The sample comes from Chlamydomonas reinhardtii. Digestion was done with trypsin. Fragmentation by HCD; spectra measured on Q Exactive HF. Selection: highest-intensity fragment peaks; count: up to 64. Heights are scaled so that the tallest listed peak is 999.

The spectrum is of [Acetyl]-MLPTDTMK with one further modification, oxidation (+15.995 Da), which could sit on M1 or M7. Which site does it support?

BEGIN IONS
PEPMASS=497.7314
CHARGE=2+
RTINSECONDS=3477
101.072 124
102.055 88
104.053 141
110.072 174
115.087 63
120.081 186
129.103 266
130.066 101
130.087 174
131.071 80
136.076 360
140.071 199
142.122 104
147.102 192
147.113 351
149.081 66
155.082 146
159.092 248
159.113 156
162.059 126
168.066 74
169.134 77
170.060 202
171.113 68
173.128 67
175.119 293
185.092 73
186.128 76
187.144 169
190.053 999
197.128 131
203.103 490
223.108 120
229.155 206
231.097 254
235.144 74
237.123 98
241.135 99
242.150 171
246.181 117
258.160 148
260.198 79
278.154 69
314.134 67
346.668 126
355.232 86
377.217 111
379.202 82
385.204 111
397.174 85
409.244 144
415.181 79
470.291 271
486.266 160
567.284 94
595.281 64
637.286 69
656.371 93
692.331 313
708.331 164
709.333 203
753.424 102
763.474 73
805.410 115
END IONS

A modification at M1 accounts for b_1 at 190.053, y_6^2 at 346.668 and y_6 at 692.331, whereas one at M7 does not. The modified residue is M1: [Acetyl]-M[Oxidation]LPTDTMK.

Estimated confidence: 90%
Annotated peaks: b_1 = 190.053; y_1 = 147.113; y_6 = 692.331; y_1-H2O = 129.103; y_1-NH3 = 130.087; imm(M) = 104.053; a_1 = 162.059; y_6^2 = 346.668; y_7 = 805.410; y_3 = 379.202; int PTDT = 415.181; y_2 = 278.154; int PTD = 314.134; y_5 = 595.281